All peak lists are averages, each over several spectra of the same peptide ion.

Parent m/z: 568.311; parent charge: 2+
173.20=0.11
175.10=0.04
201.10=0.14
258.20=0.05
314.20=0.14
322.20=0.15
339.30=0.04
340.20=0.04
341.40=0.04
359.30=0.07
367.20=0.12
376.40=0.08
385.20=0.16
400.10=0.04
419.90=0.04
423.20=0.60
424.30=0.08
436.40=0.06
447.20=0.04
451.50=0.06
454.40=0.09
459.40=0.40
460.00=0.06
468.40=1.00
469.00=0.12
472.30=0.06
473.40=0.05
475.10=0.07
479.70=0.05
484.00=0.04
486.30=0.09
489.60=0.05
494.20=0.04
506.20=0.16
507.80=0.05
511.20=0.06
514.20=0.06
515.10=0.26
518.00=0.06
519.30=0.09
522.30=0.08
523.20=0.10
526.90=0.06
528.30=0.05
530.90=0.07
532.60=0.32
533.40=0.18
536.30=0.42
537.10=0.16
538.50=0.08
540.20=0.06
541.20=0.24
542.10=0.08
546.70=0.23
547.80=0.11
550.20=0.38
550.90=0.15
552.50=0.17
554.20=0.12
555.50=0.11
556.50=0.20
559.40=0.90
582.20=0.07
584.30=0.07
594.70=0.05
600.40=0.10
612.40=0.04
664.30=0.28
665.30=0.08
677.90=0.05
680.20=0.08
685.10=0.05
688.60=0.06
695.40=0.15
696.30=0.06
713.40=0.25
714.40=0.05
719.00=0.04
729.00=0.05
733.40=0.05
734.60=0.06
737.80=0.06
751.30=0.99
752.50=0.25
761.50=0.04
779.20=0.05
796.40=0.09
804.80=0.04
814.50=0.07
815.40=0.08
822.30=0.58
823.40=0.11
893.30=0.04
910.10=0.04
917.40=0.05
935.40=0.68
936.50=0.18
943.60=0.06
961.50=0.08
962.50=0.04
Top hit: TVLASQITM(ox)R, probability 99%
Theoretical neutral mass: 1134.6067 Da
Explained intensity: 57%
Cleavages seen: 8 of 9
Source protein: Transcription elongation factor spt5 (spt5, O13936)
Residues: 615-624
Species: Schizosaccharomyces pombe
Order not fixed by the main ion series: T1-V2
Ion assignments: 175.10 (y1+ +R), 322.20 (y2+ +M(ox)), 423.20 (y3+ +T), 536.30 (y4+ +I), 664.30 (y5+ +Q), 751.30 (y6+ +S), 822.30 (y7+ +A), 935.40 (y8+ +L), 468.40 (y8++), 201.10 (b2+ +TV), 314.20 (b3+ +L), 385.20 (b4+ +A), 472.30 (b5+ +S), 600.40 (b6+ +Q), 713.40 (b7+ +I), 814.50 (b8+ +T), 961.50 (b9+ +M(ox)), 733.40 (y6-H2O+), 917.40 (y8-H2O+), 459.40 (y8-H2O++), 367.20 (b4-H2O+), 582.20 (b6-H2O+), 695.40 (b7-H2O+), 796.40 (b8-H2O+), 173.20 (a2+), 559.40 (precursor-H2O++), 424.30 (y3+ isotope), 665.30 (y5+ isotope), 714.40 (b7+ isotope), 823.40 (y7+ isotope), 936.50 (y8+ isotope), 962.50 (b9+ isotope)

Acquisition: The sample derives from Schizosaccharomyces pombe. The peptide ions were fragmented by CID. Low-resolution MS/MS; allow 0.5 m/z on fragment masses.